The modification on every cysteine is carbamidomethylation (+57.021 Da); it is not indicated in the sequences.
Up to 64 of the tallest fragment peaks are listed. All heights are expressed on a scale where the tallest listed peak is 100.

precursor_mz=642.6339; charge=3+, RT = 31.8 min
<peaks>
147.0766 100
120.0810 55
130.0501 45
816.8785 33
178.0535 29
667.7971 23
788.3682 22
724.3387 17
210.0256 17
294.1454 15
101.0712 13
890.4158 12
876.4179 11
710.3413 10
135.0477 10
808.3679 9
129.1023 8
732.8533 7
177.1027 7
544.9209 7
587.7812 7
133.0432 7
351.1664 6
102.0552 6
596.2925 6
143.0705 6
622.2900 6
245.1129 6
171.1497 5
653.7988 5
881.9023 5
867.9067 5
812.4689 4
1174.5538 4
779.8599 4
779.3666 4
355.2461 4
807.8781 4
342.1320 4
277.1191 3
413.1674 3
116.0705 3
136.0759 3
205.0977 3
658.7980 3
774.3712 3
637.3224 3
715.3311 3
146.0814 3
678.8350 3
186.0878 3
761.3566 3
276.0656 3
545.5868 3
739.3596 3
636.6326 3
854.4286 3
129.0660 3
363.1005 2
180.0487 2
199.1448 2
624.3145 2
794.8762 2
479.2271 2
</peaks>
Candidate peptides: {"VVRKEAESCDCLQGFQ": 0.99}
Precursor mass error: +1.4 ppm
Backbone bonds with an ion: 9 of 15
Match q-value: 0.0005
Fragment ions: 101.0712: Q immonium | 102.0552: E immonium | 120.0810: F immonium | 129.0660: y1-H2O | 130.0501: y1-NH3 | 133.0432: C(cam) immonium | 147.0766: y1 | 171.1497: a2 | 177.1027: GF-CO internal | 186.0878: QG internal | 199.1448: b2 | 205.0977: GF internal | 276.0656: CD internal | 277.1191: y2-NH3 | 294.1454: y2 | 351.1664: y3 | 355.2461: b3 | 363.1005: SCD internal | 479.2271: y4 | 587.7812: b10(2+) | 636.6326: precursor-H2O(3+) | 658.7980: b11-H2O(2+) | 667.7971: b11(2+) | 715.3311: b12-H2O(2+) | 724.3387: b12(2+) | 779.3666: b13-H2O(2+) | 779.8599: b13-NH3(2+) | 788.3682: b13(2+) | 807.8781: b14-H2O(2+) | 808.3679: b14-NH3(2+) | 812.4689: b7 | 816.8785: b14(2+) | 881.9023: b15-NH3(2+) | 890.4158: b15(2+) | 1174.5538: b10

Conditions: The sample was obtained from Homo sapiens. Experimental condition: genotype: wild type. Protease: none. Acquired on Orbitrap Exploris 480.